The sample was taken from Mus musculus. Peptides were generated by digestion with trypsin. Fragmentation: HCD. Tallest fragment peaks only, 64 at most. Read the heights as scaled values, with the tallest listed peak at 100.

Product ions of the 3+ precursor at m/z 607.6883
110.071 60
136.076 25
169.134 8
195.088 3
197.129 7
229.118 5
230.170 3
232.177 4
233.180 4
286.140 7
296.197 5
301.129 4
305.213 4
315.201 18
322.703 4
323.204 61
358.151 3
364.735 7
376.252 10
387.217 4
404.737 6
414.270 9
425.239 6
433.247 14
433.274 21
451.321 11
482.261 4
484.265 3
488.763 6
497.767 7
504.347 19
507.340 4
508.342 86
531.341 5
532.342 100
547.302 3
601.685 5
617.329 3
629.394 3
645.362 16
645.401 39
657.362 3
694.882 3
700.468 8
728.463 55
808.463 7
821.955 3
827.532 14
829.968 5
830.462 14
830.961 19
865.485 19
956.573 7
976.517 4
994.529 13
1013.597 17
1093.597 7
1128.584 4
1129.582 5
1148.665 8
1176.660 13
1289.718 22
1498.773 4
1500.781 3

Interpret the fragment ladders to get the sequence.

Precursor (3+) at m/z 607.6883: neutral mass 1820.043 Da.

Start at 19.018 (water plus a proton) and follow the y series from the C-terminus:
y1 451.321: +432.303 = K(+304.21)
y2 508.342: +57.021 = G
y3 645.401: +137.059 = H
y4 808.463: +163.062 = Y
y5 865.485: +57.022 = G
y6 994.529: +129.044 = E
y7 1093.597: +99.068 = V
y9 1289.718: +196.121 = a gap that fits P + V (order open)
Gap from the last y ion to MH+: 531.33 = a gap that fits A + R, or L/I + N, or Q + V, after taking off the terminal +304.21 (order open)

b ions read from the N-terminal end; the starting point is a proton (1.007):
b1 376.252: +375.245 = A with the terminal +304.21
b2 433.274: +57.022 = G
b3 532.342: +99.068 = V
b4 629.394: +97.052 = P
b5 728.463: +99.069 = V
b6 827.532: +99.069 = V
b7 956.573: +129.041 = E
b8 1013.597: +57.024 = G
b9 1176.660: +163.063 = Y
Last b ion to whole peptide (MH+, less water): 626.38 = a gap, not read here

The assignment is [TMTpro]-AGVPVVEGYHGK[TMTpro], and calculation gives its mass as 1820.044 Da.

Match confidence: 0.99
Labelled peaks: 110.071 H immonium; 136.076 Y immonium; 169.134 internal-VP-CO; 195.088 internal-HG; 197.129 internal-VP; 229.118 internal-VE; 286.140 internal-VEG; 296.197 internal-VPV; 301.129 internal-YH; 305.213 whole tag; 323.204 y3++; 358.151 internal-GYH; 376.252 b1; 404.737 y4++; 425.239 internal-PVVE; 433.247 y5++; 433.274 b2; 451.321 y1; 482.261 internal-PVVEG; 488.763 y6-H2O++; 497.767 y6++; 504.347 a3; 508.342 y2; 532.342 b3; 547.302 y7++; 601.685 parent-H2O+++; 629.394 b4; 645.362 y9++; 645.401 y3; 657.362 b10++; 700.468 a5; 728.463 b5; 808.463 y4; 827.532 b6; 865.485 y5; 956.573 b7; 976.517 y6-H2O; 994.529 y6; 1013.597 b8; 1093.597 y7; 1148.665 a9; 1176.660 b9; 1289.718 y9